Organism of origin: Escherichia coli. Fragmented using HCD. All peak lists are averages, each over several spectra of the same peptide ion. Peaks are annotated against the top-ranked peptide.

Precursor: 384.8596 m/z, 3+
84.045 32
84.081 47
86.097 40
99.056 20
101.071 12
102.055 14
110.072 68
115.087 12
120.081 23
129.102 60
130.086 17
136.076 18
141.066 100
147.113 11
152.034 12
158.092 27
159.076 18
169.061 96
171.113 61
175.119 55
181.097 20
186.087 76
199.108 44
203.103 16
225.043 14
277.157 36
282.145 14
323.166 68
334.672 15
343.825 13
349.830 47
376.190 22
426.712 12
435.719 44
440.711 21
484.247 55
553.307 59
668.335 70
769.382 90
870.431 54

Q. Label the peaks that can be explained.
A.
175.119 → y1 +R
553.307 → y4 +SYK
277.157 → y4²⁺
668.335 → y5 +N[Deamidated]
334.672 → y5²⁺
769.382 → y6 +T
870.431 → y7 +T
435.719 → y7²⁺
484.247 → y8²⁺ +P
323.166 → y8³⁺
186.087 → b2 +AN
376.190 → y6-H2O²⁺
426.712 → y7-H2O²⁺
169.061 → b2-NH3
158.092 → a2
171.113 → internal PT-CO
181.097 → internal PT-H2O
199.108 → internal PT
203.103 → internal TT
84.081 → immonium K-NH3
136.076 → immonium Y

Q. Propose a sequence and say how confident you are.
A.
#1 ANPTTN[Deamidated]SYKR: 99%